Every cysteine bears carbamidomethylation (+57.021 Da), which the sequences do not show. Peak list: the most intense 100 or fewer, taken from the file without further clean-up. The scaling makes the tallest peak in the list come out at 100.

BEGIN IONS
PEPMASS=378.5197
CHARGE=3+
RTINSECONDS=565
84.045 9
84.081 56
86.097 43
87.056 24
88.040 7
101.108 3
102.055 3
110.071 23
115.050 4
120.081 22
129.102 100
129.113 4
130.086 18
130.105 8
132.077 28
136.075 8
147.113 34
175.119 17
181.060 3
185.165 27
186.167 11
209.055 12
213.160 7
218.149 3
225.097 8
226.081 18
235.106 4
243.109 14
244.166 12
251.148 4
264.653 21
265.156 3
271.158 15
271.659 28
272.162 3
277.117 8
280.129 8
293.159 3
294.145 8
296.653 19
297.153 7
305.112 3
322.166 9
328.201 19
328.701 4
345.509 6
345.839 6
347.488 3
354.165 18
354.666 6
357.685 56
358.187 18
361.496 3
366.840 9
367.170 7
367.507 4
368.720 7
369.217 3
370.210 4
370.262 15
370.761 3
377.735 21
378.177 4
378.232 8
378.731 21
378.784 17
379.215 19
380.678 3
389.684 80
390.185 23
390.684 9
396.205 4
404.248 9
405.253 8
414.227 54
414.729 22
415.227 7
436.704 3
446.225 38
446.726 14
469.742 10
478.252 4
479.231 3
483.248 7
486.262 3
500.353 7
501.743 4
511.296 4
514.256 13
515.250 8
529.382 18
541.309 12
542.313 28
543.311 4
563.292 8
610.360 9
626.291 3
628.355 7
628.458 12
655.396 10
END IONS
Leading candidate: NQLADM[Oxidation]NRR
Reliability: 0.98
Close rivals: none found
Modified residues: oxidation on M6
Chemical formula: C43H76N18O16S
Backbone bonds with an ion: 5 of 8
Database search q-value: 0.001
Protein match: Paramyosin (100114679, A0A7M7H8N9)
Species: Nasonia vitripennis
Order not shown by the fragments: N1-Q2, M6-R8
Identified fragments: 175.119 y1, 296.653 y4^2+, 354.165 y5^2+, 389.684 y6^2+, 446.225 y7^2+, 243.109 b2, 264.653 y4-CH4SO^2+, 322.166 y5-CH4SO^2+, 357.685 y6-CH4SO^2+, 380.678 y6-H2O^2+, 414.227 y7-CH4SO^2+, 501.743 y8-NH3^2+, 225.097 b2-H2O, 226.081 b2-NH3, 87.056 a1, 328.201 a3, 84.045 Imm-Q-NH3, 86.097 Imm-L/I, 88.040 Imm-D, 129.113 Imm-R, 265.156 y4-CH4SO^2+ iso1, 297.153 y4^2+ iso1, 354.666 y5^2+ iso1, 358.187 y6-CH4SO^2+ iso1, 390.185 y6^2+ iso1, 390.684 y6^2+ iso2, 414.729 y7-CH4SO^2+ iso1, 415.227 y7-CH4SO^2+ iso2, 446.726 y7^2+ iso1

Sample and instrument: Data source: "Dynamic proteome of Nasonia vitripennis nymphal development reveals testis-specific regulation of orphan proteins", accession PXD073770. The sample was sourced from Nasonia vitripennis. The proteins had been digested by trypsin. Mass spectrometer used: Q Exactive HF.